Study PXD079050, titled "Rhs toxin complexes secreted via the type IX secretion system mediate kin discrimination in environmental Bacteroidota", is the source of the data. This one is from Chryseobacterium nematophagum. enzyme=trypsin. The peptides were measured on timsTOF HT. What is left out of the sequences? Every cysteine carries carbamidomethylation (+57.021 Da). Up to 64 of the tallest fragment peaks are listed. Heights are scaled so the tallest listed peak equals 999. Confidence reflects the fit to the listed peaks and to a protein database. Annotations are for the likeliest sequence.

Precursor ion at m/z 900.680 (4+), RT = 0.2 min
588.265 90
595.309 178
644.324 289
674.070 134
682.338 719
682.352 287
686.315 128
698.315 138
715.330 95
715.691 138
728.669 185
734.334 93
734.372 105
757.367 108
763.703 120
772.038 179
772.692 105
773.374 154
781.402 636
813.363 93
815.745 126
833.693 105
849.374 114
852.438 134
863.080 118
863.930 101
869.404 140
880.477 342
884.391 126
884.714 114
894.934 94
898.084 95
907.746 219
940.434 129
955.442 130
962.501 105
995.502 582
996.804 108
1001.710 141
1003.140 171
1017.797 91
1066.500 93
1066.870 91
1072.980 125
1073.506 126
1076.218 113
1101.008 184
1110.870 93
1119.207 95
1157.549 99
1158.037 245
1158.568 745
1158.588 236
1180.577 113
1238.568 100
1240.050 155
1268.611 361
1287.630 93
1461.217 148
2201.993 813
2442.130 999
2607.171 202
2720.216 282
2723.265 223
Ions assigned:
| m/z | ion |
|---|---|
| 595.309 | y5 |
| 682.338 | y6 +S |
| 781.402 | y7 +V |
| 880.477 | y8 +V |
| 995.502 | y9 +D |
| 1158.568 | y10 +Y |
| 1119.207 | y32+++ |
| 813.363 | b16++ |
| 955.442 | b19++ +AVN |
| 686.315 | b20+++ +F |
| 715.330 | b21+++ +S |
| 1101.008 | b22++ +G |
| 734.334 | b22+++ |
| 1157.549 | b23++ +I |
| 772.038 | b23+++ |
| 2442.130 | b24 +Q |
| 2720.216 | b26 +YD |
| 940.434 | b27+++ +V |
| 1268.611 | y11-H2O |
| 1461.217 | y28-H2O++ |
Top candidate: IMGMDLSMGGHLTHGSAVNFSGIQYDVVSYGVEK
Confidence: very likely
Molecular formula: C157H243N41O50S3; Calculated mass: 3598.6895 Da; Explained intensity: 48%; Backbone bonds with an ion: 13 of 33; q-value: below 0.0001; Protein: Serine hydroxymethyltransferase (glyA, A0A3M7TFI4); Residues: 105-138; Species: Chryseobacterium nematophagum